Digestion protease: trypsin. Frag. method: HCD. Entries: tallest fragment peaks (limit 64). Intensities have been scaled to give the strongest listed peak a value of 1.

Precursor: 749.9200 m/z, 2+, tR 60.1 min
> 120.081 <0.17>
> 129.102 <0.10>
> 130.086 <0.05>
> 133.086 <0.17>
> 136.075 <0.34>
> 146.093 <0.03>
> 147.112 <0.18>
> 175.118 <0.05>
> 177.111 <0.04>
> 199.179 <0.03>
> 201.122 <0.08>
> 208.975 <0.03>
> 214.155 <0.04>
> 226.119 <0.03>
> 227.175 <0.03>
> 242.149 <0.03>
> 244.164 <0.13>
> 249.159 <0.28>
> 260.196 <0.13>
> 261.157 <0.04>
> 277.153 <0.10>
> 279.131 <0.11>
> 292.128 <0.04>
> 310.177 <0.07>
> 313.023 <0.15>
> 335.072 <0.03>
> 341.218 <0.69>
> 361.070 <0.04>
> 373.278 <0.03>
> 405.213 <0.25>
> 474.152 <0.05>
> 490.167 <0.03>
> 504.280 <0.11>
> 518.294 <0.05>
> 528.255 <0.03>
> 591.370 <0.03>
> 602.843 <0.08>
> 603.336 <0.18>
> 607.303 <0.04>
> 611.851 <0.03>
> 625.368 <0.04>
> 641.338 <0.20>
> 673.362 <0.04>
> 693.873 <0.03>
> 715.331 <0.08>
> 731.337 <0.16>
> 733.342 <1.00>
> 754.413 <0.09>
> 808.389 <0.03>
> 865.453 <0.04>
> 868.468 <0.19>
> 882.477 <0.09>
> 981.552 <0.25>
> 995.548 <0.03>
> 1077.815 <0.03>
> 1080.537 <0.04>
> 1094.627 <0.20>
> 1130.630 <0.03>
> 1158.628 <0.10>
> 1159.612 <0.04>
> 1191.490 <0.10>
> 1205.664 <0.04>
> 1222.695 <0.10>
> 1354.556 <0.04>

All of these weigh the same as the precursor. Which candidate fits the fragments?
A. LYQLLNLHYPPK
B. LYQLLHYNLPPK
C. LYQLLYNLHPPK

Selected: A, LYQLLNLHYPPK.

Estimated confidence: 99%
Fragment annotation: y1-H2O at 129.102; y1-NH3 at 130.086; imm. Y at 136.075; y1 at 147.112; internal LL-CO at 199.179; internal QL-CO at 214.155; internal LL at 227.175; internal QL at 242.149; y2 at 244.164; a2 at 249.159; b2 at 277.153; internal YQ at 292.128; y3 at 341.218; b3 at 405.213; y4 at 504.280; b4 at 518.294; internal NLHY at 528.255; y10-NH3++ at 603.336; y10++ at 611.851; y5 at 641.338; y6 at 754.413; y7 at 868.468; y8 at 981.552; b8 at 995.548; y9 at 1094.627; a9 at 1130.630; b9 at 1158.628; y10-NH3 at 1205.664; y10 at 1222.695